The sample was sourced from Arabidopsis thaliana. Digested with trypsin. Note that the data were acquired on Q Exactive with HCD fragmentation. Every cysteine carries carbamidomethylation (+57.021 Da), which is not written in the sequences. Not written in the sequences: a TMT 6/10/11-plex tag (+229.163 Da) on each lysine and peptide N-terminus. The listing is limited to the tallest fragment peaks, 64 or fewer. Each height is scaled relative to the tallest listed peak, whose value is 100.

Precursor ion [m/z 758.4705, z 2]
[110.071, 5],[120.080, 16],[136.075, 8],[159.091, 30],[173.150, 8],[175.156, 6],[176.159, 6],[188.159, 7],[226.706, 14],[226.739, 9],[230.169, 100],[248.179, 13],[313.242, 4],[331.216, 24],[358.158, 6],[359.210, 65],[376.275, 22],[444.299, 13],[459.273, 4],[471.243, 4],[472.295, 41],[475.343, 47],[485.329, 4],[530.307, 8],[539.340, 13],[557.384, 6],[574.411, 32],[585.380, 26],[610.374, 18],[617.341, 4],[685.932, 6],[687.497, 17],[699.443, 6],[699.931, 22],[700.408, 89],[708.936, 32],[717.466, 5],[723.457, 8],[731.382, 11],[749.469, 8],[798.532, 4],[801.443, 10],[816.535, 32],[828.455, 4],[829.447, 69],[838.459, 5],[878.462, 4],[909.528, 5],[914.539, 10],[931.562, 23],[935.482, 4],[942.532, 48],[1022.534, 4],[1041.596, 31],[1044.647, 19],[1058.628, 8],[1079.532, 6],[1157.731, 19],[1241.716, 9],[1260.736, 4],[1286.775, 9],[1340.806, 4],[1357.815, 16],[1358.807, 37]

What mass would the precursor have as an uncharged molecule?
The calculation (m/z − 1.00728) × 2 returns 1514.926 Da.

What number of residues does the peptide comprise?
9 residues long.

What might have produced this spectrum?
1. ELLDEIVKV	confident, 99%

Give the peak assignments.
tag ion = 230.17 | a1 = 331.22 | internal LDE = 358.16 | b1 = 359.21 | a2 = 444.30 | internal LLDE = 471.24 | b2 = 472.30 | y2 = 475.34 | a3 = 557.38 | y3 = 574.41 | b3 = 585.38 | y4 = 687.50 | b8(2+) = 699.93 | b4 = 700.41 | p-H2O(2+) = 749.47 | y5-H2O = 798.53 | a5 = 801.44 | y5 = 816.54 | b5 = 829.45 | y6-NH3 = 914.54 | y6 = 931.56 | b6 = 942.53 | b7 = 1041.60 | y7 = 1044.65 | y8 = 1157.73
Looks chimeric with: SAAASNFGSGWTWLAYK/3 at m/z 759.07, with y1 = 376.28 | b3 = 459.27 | b4 = 530.31 | y2 = 539.34 | y3 = 610.37 | b5 = 617.34 | y4 = 723.46 | b6 = 731.38 | b7 = 878.46 | y5 = 909.53 | b8 = 935.48 | b10 = 1079.53